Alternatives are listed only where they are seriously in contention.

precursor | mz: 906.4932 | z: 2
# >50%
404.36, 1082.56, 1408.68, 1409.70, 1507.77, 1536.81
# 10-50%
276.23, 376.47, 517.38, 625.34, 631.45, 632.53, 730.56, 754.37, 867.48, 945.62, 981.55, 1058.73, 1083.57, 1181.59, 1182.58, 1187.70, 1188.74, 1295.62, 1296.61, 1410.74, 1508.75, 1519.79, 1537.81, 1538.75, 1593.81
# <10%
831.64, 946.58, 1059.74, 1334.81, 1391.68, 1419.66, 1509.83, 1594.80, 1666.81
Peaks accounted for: [(276.23, "y2+"), (625.34, "y5+"), (754.37, "y6+"), (867.48, "y7+"), (981.55, "y8+"), (1082.56, "y9+"), (1181.59, "y10+"), (1295.62, "y11+"), (1408.68, "y12+"), (404.36, "b1+"), (517.38, "b2+"), (631.45, "b3+"), (730.56, "b4+"), (831.64, "b5+"), (945.62, "b6+"), (1058.73, "b7+"), (1187.70, "b8+"), (1334.81, "b9+"), (1536.81, "b11+"), (1391.68, "y12-NH3+"), (1519.79, "b11-NH3+"), (376.47, "a1+"), (632.53, "b3+ 13C"), (946.58, "b6+ 13C"), (1059.74, "b7+ 13C"), (1083.57, "y9+ 13C"), (1182.58, "y10+ 13C"), (1188.74, "b8+ 13C"), (1296.61, "y11+ 13C"), (1409.70, "y12+ 13C"), (1537.81, "b11+ 13C")]
Best hit: [iTRAQ8plex]-VLNVTNLEFSDTR (confidence 0.99)
Elemental formula: C72[13C]7H130N21[15N]O26 | Precursor error: -0.7 ppm | Matched intensity: 83% | Backbone bonds with an ion: 10 of 12 | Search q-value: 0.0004 | Neutral mass: 1810.972 Da

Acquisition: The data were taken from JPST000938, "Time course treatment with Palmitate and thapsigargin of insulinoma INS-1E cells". The sample was obtained from Rattus rattus. The sample: material: INS-1E insulinoma cells; strain: INS-1E. Digest: trypsin. Spectra were recorded on LTQ Orbitrap Velos using CID fragmentation. The fragment scans are low resolution (about ±0.5 m/z).